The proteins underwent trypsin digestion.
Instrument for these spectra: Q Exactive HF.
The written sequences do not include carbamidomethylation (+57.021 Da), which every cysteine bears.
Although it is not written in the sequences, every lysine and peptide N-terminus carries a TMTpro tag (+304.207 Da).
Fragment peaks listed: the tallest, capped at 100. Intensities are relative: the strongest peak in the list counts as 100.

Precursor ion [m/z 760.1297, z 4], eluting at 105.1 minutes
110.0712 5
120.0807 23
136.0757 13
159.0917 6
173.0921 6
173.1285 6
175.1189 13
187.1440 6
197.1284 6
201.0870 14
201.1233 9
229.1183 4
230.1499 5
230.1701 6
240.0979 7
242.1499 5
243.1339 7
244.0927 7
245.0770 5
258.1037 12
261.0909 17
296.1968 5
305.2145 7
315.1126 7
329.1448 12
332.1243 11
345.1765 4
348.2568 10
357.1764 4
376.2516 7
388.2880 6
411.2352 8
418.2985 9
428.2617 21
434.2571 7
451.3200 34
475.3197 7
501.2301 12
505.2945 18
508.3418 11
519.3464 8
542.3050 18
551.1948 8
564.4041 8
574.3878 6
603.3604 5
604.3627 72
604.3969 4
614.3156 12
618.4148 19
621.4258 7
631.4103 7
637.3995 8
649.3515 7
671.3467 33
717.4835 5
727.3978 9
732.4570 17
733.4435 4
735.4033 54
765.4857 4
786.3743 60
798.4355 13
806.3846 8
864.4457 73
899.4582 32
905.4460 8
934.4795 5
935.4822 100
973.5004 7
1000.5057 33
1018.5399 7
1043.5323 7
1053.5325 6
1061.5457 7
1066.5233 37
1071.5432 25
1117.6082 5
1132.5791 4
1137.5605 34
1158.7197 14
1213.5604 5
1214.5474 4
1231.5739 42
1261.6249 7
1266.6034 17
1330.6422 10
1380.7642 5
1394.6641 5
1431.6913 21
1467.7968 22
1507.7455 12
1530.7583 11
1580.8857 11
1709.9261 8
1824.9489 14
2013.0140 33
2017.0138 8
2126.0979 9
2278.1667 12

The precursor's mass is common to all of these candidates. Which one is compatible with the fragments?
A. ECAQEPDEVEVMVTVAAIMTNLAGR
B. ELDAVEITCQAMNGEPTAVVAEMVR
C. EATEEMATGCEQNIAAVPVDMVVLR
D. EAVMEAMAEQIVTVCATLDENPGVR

EAVMEAMAEQIVTVCATLDENPGVR, listed as D. b and y ions matched: 2 for A, 2 for B, 4 for C and 23 for D.

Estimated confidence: near certain, 99%
Labelled peaks:
int. AT: 173.0921
int. VT-CO: 173.1285
y1: 175.1189
int. EA: 201.0870
int. VT: 201.1233
int. LD: 229.1183
int. QI: 242.1499
int. EN: 244.0927
int. DE: 245.0770
int. ME: 261.0909
intact tag: 305.2145
int. AEQ: 329.1448
y4-NH3: 411.2352
y4: 428.2617
b1: 434.2571
b2: 505.2945
y5: 542.3050
b3: 604.3627
y6: 671.3467
b4: 735.4033
y7: 786.3743
b5: 864.4457
y8: 899.4582
b6: 935.4822
y9: 1000.5057
y10-H2O: 1053.5325
b7: 1066.5233
y10: 1071.5432
b8: 1137.5605
y11-H2O: 1213.5604
y11-NH3: 1214.5474
y11: 1231.5739
b9: 1266.6034
y12: 1330.6422
b10: 1394.6641
y13: 1431.6913
b11: 1507.7455
y14: 1530.7583